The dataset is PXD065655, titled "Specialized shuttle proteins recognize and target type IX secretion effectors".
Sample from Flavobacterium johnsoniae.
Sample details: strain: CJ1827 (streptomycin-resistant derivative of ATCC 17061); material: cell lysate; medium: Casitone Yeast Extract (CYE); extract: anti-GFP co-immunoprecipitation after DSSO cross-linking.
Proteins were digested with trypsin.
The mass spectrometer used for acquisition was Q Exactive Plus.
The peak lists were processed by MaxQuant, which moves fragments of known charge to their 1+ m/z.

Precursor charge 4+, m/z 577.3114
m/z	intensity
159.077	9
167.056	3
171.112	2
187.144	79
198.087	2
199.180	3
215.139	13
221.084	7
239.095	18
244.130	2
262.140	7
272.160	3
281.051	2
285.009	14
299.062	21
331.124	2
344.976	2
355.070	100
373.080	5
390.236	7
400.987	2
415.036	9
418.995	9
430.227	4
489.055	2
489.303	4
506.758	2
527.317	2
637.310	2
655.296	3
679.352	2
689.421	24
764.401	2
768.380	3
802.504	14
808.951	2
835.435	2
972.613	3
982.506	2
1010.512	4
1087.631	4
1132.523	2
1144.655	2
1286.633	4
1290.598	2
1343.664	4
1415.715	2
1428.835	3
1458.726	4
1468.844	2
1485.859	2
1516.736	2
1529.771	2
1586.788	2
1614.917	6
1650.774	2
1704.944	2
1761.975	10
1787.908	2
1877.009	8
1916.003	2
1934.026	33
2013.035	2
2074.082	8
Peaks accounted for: 262.140 -> y2 | 390.236 -> y3 | 489.303 -> y4 | 689.421 -> y6 | 802.504 -> y7 | 972.613 -> y9 | 1144.655 -> y10 | 1485.859 -> y13 | 1614.917 -> y14 | 1761.975 -> y15 | 1877.009 -> y16 | 1934.026 -> y17 | 215.139 -> b2 | 272.160 -> b3 | 430.227 -> b5 | 244.130 -> y2-H2O | 1468.844 -> y13-NH3 | 1916.003 -> y17-H2O | 2074.082 -> y19-H2O | 187.144 -> a2 | 159.077 -> internal GT | 171.112 -> internal LG | 331.124 -> internal GTGD
Likeliest peptide: TLGTGDFENVKD[Carbamidomethyl]GLLISVKDK
Match confidence: about even, 45%
Competing matches: TLGTGDFENVK[Carbamidomethyl]DGLLISVKDK - less likely, 15%; TLGTGDFE[Carbamidomethyl]NVKDGLLISVKDK - less likely, 10%
Too few site-determining ions to place the modification firmly.